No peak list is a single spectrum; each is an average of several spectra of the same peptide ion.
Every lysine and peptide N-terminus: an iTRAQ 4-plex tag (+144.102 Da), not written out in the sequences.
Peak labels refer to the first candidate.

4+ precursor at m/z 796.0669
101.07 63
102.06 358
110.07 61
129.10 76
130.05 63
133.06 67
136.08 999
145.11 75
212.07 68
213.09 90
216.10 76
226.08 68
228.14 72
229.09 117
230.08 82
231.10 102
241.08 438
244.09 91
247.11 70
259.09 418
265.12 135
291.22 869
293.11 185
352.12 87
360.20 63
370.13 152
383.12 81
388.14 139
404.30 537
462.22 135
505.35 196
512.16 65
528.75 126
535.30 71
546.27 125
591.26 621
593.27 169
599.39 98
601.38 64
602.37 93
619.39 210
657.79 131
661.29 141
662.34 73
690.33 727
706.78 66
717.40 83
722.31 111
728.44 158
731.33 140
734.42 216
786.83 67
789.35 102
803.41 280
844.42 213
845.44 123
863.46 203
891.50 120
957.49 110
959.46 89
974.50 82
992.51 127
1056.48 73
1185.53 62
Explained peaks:
* 136.08 = immonium Y
* 291.22 = y1
* 690.33 = b5
* 591.26 = b4
* 404.30 = y2
* 241.08 = int(EE-H2O)
* 259.09 = int(EE)
* 102.06 = immonium E
* 803.41 = b6
* 734.42 = y5
* 619.39 = y4
* 863.46 = y6
* 505.35 = y3
* 293.11 = int(EY)
* 370.13 = int(EEE-H2O)
* 388.14 = int(EEE)
* 265.12 = int(EY-CO)
* 462.22 = b3
* 992.51 = y7
* 231.10 = int(EE-CO)
* 602.37 = y4-NH3
* 717.40 = y5-NH3
* 230.08 = int(DN)
* 974.50 = y7-H2O
* 216.10 = int(NT)
* 145.11 = intact tag
* 662.34 = a5
* 601.38 = y4-H2O
Sequence: EGMEVLS(ph)S(ph)DEEEEEEYEEDNTLK, probability 0.60; EGMEVLS(ph)SDEEEEEEY(ph)EEDNTLK, probability 0.20; EGMEVLSS(ph)DEEEEEEY(ph)EEDNTLK, probability 0.15

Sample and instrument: The sample was sourced from Plasmodium falciparum. For these spectra the fragmentation method was HCD.